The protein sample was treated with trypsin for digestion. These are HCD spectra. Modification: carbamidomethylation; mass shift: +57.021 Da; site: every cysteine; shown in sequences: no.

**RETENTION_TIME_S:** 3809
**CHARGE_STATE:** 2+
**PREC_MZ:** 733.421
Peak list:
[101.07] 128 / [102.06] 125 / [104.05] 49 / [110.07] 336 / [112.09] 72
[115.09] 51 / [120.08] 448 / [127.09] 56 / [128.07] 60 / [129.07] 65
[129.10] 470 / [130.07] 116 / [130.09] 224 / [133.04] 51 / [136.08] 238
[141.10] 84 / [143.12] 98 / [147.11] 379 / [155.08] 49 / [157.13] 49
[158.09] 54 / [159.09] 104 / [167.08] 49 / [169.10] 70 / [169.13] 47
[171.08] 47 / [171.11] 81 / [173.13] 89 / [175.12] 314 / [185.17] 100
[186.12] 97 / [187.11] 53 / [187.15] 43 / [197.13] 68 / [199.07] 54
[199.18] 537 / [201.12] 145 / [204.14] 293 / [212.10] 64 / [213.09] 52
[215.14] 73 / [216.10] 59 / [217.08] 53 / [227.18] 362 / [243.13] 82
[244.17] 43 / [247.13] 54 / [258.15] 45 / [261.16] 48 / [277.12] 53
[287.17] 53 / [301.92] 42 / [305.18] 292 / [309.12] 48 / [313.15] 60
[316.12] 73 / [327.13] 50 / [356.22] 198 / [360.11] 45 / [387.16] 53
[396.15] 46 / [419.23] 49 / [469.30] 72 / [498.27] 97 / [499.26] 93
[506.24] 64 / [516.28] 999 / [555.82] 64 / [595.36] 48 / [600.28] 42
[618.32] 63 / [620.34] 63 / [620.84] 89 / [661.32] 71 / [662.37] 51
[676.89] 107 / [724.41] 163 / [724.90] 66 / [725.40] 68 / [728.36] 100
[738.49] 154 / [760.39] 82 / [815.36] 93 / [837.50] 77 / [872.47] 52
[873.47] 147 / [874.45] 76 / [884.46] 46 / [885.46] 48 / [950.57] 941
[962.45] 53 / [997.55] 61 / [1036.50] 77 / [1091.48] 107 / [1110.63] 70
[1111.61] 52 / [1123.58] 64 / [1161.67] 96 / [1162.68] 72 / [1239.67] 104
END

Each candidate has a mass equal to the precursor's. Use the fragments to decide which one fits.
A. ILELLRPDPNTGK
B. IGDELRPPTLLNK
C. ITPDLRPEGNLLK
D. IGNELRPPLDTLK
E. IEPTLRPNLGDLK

(A)

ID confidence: 0.99
Peak identities: 516.28 y5; 950.57 b8; 199.18 a2; 129.10 y1-H2O; 147.11 y1; 227.18 b2; 204.14 y2; 305.18 y3; 130.09 y1-NH3; 356.22 b3; 738.49 b6; 102.06 immonium E; 676.89 y12^2+; 1239.67 y11; 728.36 y7; 498.27 y5-H2O; 186.12 y2-H2O; 1161.67 b10; 499.26 y5-NH3; 620.84 y11^2+ iso1; 243.13 LE internal; 215.14 LE-CO internal; 112.09 immonium R-NH3; 469.30 b4; 1110.63 y10; 212.10 PN internal; 555.82 y10^2+; 620.34 y11^2+; 997.55 y9; 313.15 PNT internal; 216.10 NT internal; 187.11 y2-NH3; 287.17 y3-H2O; 213.09 PD internal; 327.13 DPN internal; 885.46 y8 iso1; 884.46 y8